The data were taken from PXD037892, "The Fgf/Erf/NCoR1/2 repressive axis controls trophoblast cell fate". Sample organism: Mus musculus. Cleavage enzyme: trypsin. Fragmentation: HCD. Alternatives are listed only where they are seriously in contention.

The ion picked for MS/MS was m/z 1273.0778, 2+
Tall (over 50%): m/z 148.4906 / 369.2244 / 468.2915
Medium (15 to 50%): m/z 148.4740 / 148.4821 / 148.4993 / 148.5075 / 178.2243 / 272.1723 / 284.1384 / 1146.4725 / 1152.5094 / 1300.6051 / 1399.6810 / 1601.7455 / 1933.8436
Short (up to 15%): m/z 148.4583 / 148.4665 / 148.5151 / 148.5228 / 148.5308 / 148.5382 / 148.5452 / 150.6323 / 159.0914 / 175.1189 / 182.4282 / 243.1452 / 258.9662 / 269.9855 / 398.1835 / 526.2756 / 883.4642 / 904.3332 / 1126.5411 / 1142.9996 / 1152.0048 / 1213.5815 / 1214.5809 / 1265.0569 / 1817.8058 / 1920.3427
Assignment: KNPWSDSESDVSSNESNVDVPPR, probability 99%
Modified residues: none | Chemical formula: C105H161N31O43 | Calculated mass: 2544.1365 Da | Precursor mass error: +1.8 ppm | Matched intensity: 58% | Backbone bonds with an ion: 13 of 22 | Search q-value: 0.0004 | Protein: DNA topoisomerase 2-alpha (Top2a, Q01320) | Taxon: Mus musculus | Observed mass: 2544.141 Da
What each peak is:
175.12: y1
272.17: y2
369.22: y3
468.29: y4
883.46: y8
1126.54: y10
1213.58: y11
1300.61: y12
1399.68: y13
1601.75: y15
1817.81: y17
1152.00: y21^2
243.15: b2
526.28: b4
1146.47: b10
1143.00: y21-18^2
284.14: int. PW
398.18: int. NPW
159.09: imm(W)
1152.51: y21^2 13C
1214.58: y11 13C